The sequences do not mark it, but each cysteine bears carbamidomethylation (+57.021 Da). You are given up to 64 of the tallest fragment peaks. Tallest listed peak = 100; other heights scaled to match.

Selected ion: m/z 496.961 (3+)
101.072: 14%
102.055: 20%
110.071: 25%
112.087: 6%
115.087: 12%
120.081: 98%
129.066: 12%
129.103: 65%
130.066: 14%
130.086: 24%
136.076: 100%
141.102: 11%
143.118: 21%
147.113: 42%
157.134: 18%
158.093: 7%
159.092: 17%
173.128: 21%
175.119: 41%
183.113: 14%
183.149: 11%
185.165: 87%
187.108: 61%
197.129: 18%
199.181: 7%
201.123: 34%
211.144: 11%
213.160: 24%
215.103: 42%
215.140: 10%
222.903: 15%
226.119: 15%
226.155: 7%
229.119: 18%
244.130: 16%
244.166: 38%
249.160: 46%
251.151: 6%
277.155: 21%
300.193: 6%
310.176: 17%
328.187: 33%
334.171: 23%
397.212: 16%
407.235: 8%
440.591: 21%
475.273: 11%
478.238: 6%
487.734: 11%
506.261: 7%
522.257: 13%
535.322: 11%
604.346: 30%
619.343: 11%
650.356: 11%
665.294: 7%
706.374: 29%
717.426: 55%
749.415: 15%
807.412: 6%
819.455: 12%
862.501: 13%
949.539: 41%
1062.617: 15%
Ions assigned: 129.103 -> y1-H2O, 130.086 -> y1-NH3, 136.076 -> immonium Y, 147.113 -> y1, 185.165 -> a2, 213.160 -> b2, 226.155 -> y2-H2O, 244.166 -> y2, 300.193 -> a3, 310.176 -> b3-H2O, 328.187 -> b3, 407.235 -> y3, 475.273 -> y8^2, 506.261 -> int VDKY, 535.322 -> y4, 650.356 -> y5, 749.415 -> y6, 862.501 -> y7, 949.539 -> y8, 1062.617 -> y9
Plausible peptides:
1) VLDVISLVDKYPK (very high)
Intensity explained: 38%
Taxon: Homo sapiens
Order not fixed by the main ion series: V1-L2

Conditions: The origin of the sample is Homo sapiens. Fragmentation used: HCD.